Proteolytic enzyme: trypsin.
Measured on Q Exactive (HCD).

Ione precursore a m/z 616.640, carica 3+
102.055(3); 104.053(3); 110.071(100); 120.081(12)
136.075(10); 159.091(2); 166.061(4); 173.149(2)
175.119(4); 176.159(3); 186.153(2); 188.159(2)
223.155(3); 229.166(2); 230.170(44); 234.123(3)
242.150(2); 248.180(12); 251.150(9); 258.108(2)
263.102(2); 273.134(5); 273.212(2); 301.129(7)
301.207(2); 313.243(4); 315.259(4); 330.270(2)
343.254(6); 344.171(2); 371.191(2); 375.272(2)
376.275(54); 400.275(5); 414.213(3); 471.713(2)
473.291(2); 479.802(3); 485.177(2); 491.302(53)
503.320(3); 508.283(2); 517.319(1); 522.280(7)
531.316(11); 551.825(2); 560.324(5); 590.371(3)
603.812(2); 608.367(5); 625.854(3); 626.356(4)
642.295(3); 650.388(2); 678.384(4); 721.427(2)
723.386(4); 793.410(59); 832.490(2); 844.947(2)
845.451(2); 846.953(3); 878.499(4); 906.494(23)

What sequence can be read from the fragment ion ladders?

Precursor record: m/z 616.640 | charge 3+ | neutral mass 1846.898 Da.

y series, read from the C-terminus, starting from water plus a proton (19.018):
y1 376.275: +357.257 = K(+229.16)
y2 491.302: +115.027 = D
y3 642.295: +150.993 = C(+47.98)
The last y ion falls 1205.61 short of MH+, which corresponds to a gap that this step does not resolve

Reading the b ions from the N-terminus, with a proton (1.007) as the start:
b1 343.254: +342.247 = L/I with the terminal +229.16
b2 400.275: +57.021 = G
b3 531.316: +131.041 = M
b4 678.384: +147.068 = F
b5 793.410: +115.026 = D
b6 906.494: +113.084 = L/I

Joining the ladders at b 906.494 and y 642.295: 300.12 = perhaps H + Y, or N + W (order unknown)

Combined: [+229.1629]-LGMFDL[gap 300.12]C[+47.9847]DK[+229.1629]. These steps give only the mass of each gap. L = Leu or Ile.

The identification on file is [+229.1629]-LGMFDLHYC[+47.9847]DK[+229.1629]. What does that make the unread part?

- HY: calculated 300.122, observed 300.12
Peptide mass: 1846.900 Da (calculated).

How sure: good
Annotation: y1 = 376.28, y2 = 491.30, y3 = 642.30, y5^2+ = 471.71, b1 = 343.25, b2 = 400.28, b3 = 531.32, b4 = 678.38, b5 = 793.41, b6 = 906.49, b7^2+ = 522.28, b8^2+ = 603.81, y2-H2O = 473.29, a1 = 315.26, a3 = 503.32, a4 = 650.39, a6 = 878.50, internal LH-CO = 223.16, internal LH = 251.15, internal FD = 263.10, internal HY-CO = 273.13, internal HY = 301.13, internal LHY = 414.21, imm. M = 104.05, imm. H = 110.07, imm. F = 120.08, imm. Y = 136.08, tag ion = 230.17